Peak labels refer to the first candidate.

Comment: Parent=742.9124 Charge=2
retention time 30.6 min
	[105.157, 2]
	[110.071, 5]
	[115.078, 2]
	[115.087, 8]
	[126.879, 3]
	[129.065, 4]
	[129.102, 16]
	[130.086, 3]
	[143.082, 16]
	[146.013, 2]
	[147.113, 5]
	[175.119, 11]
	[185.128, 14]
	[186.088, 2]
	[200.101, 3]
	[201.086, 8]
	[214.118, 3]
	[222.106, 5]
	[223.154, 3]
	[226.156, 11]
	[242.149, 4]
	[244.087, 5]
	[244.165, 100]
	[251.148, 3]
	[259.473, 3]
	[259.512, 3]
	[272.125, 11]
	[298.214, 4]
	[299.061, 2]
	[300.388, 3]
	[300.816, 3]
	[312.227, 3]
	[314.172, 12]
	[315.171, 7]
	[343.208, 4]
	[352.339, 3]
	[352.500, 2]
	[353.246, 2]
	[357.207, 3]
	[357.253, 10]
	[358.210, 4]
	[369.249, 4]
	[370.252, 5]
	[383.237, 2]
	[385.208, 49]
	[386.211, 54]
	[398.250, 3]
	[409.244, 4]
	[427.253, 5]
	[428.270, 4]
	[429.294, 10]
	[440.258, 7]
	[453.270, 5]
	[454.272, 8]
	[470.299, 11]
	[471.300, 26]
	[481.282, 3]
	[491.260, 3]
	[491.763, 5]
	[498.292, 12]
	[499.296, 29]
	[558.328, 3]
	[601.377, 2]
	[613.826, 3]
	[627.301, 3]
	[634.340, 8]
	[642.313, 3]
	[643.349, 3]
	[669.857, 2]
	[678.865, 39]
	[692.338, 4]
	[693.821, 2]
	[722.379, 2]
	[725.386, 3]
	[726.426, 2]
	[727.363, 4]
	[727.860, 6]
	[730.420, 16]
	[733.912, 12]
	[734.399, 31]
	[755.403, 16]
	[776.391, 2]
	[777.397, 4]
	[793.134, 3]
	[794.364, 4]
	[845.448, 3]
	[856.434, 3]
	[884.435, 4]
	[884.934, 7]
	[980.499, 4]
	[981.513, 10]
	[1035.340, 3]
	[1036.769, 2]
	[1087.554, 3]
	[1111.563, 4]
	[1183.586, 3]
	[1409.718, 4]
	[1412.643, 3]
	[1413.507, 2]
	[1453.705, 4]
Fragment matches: 147.113 y1 +K; 601.377 y5; 730.420 y6 +E; 845.448 y7 +D; 242.149 b2 +LQ; 398.250 b3 +R; 755.403 b6 +LED; 1111.563 b9 +ELN; 634.340 b10++ +R; 669.857 b11++ +A; 129.102 y1-H2O; 130.086 y1-NH3; 613.826 y10-NH3++; 980.499 b8-NH3; 370.252 a3; 733.912 precursor-H2O++; 734.399 precursor-NH3++
Proposed sequence: LQRLEDELNRAK
Assignment confidence: 0.99
Competing matches: n/a
Modifications: none
Calculated mass: 1483.8107 Da
Precursor mass error: -0.3 ppm
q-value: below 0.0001
From protein: Desmoplakin (DSP, P15924)
Taxon: Homo sapiens
Precursor neutral mass: 1483.810 Da
Residues the ladder does not order: L1-Q2, L4-E5, L8-N9

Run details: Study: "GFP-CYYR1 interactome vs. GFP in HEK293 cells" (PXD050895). Sample species: Homo sapiens. Digestion: trypsin. Acquired on Q Exactive HF-X with HCD.